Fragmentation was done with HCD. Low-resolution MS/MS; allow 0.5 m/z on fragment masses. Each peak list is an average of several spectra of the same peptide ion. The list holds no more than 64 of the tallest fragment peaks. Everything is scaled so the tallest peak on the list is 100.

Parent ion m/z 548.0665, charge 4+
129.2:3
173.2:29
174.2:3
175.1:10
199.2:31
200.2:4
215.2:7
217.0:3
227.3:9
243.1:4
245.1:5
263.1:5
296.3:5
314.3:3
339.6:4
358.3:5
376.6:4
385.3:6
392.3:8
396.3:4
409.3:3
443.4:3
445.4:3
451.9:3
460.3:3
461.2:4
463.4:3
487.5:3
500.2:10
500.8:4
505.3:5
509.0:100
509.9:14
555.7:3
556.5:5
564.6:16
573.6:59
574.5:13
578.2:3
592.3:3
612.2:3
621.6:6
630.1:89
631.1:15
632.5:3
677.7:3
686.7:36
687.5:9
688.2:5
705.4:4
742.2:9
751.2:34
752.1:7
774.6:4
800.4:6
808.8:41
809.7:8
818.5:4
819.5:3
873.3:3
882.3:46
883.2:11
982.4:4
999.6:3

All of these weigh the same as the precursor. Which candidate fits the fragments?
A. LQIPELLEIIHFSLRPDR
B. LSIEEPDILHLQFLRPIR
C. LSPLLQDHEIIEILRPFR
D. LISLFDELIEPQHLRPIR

D, peptide LISLFDELIEPQHLRPIR. The matched b and y ions number 5 for A, 7 for B, 7 for C and 18 for D.

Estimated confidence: high
Assignments: 509.0 = y8^2+, 630.1 = y10^2+, 573.6 = y9^2+, 882.3 = y14^2+, 808.8 = y13^2+, 686.7 = y11^2+, 751.2 = y12^2+, 199.2 = a2, 564.6 = y9-H2O^2+, 175.1 = y1, 227.3 = b2, 742.2 = y12-H2O^2+, 385.3 = y3, 556.5 = b5-H2O, 296.3 = b3-H2O, 774.6 = y6-NH3, 818.5 = b7, 314.3 = b3, 409.3 = b4-H2O